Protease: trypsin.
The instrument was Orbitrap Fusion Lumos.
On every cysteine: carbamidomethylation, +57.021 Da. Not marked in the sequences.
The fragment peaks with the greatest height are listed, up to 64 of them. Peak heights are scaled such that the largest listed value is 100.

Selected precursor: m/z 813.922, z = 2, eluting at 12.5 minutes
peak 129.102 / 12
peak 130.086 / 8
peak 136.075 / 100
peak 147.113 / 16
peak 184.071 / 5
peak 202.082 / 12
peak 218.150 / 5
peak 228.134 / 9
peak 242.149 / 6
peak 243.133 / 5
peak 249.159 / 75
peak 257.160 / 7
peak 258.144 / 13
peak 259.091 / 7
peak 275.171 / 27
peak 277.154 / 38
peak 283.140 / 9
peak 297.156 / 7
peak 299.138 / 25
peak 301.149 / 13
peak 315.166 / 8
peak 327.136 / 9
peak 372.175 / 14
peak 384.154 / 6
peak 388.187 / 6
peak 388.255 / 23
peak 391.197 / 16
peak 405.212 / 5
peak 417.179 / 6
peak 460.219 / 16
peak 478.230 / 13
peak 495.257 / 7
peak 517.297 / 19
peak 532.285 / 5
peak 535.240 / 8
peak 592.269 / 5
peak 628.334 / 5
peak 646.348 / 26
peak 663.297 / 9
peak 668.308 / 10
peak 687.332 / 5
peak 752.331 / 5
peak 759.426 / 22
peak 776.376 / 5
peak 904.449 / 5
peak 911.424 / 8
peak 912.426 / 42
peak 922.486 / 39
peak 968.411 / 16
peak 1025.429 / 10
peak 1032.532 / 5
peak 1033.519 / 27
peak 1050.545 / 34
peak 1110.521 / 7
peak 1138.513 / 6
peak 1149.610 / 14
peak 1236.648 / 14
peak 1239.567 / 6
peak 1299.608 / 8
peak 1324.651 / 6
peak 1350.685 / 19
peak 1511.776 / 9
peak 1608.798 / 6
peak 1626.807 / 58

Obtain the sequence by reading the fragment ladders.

The neutral mass of the precursor (m/z 813.922, 2+) is 1625.829 Da.

Reading the y ions from the C-terminus, with water plus a proton (19.018) as the start:
y1 147.113: +128.095 = K
y2 275.171: +128.058 = Q
y3 388.255: +113.084 = L/I
y4 517.297: +129.042 = E
y6 759.426: +242.129 = tentatively E + L/I, or K + N, order unknown
y7 922.486: +163.060 = Y
y8 1050.545: +128.059 = Q
y9 1149.610: +99.065 = V
y10 1236.648: +87.038 = S
y11 1350.685: +114.037 = N
MH+ minus the last y ion: 276.15 = tentatively L/I + Y, order unknown

From a start of one proton (1.007), the b ions read from the N-terminal end:
b2 277.154: +276.147 = tentatively L/I + Y, order unknown
b3 391.197: +114.043 = N
b4 478.230: +87.033 = S

These steps get as far as (276.147 Da)NSVQY(242.129 Da)ELQK, leaving the gaps open. L = Leu or Ile.

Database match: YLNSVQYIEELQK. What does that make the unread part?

YL weighs 276.147, for the gap of 276.147.
IE weighs 242.127, for the gap of 242.129.
The peptide's calculated mass is 1625.830 Da.

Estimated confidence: 0.99
Annotated peaks:
ion	m/z
y_1-H2O	129.102
y_1-NH3	130.086
immonium Y	136.075
y_1	147.113
int NS-H2O	184.071
int NS	202.082
int LN	228.134
int LQ	242.149
int IE	243.133
a_2	249.159
y_2-H2O	257.160
y_2-NH3	258.144
int EE	259.091
y_2	275.171
b_2	277.154
int NSV-H2O	283.140
int LNS-H2O	297.156
int NSV	301.149
int LNS	315.166
int IEE	372.175
y_3	388.255
b_3	391.197
int QYI	405.212
b_4-H2O	460.219
b_4	478.230
y_4	517.297
int YIEE	535.240
y_5-H2O	628.334
y_6	759.426
y_7	922.486
y_8-H2O	1032.532
y_8-NH3	1033.519
y_8	1050.545
y_9	1149.610
y_10	1236.648
y_11	1350.685